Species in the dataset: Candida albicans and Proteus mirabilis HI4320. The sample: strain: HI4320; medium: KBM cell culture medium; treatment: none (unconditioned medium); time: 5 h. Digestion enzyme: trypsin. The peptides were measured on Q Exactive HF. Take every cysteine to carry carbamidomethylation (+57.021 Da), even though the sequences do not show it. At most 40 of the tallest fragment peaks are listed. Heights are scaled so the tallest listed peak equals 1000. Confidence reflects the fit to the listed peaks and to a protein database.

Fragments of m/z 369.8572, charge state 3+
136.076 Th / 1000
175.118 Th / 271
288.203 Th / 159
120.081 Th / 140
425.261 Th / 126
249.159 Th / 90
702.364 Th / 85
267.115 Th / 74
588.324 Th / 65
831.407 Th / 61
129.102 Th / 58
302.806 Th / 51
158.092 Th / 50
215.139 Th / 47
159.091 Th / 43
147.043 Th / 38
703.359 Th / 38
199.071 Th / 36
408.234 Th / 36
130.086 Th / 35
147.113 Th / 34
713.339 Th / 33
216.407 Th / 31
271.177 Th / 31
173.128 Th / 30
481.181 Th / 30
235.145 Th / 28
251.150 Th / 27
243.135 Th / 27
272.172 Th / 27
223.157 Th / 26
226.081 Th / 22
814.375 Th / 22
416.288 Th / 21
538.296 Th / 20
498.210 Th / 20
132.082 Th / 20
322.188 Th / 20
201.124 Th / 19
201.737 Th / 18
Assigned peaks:
- immonium Y, 136.076
- y1, 175.118
- y2, 288.203
- y3, 425.261
- a2, 249.159
- y5, 702.364
- y4, 588.324
- y6, 831.407
- y1-NH3, 158.092
- internal IE-CO, 215.139
- y3-NH3, 408.234
- y2-NH3, 271.177
- internal HL, 251.150
- internal IE, 243.135
- internal HL-CO, 223.157
- y6-NH3, 814.375
Match: YIENYHLR
ID confidence: 0.99
Competing matches: none
Elemental formula: C51H74N14O14
Theoretical neutral mass: 1106.5509 Da
Matched intensity: 71%
Bonds covered: 6 of 7
Protein match: Fructose-1,6-bisphosphatase (glpX, B4EXV7)
Organism: Proteus mirabilis
Observed mass: 1106.550 Da
Stretches of unproven order: Y1-I2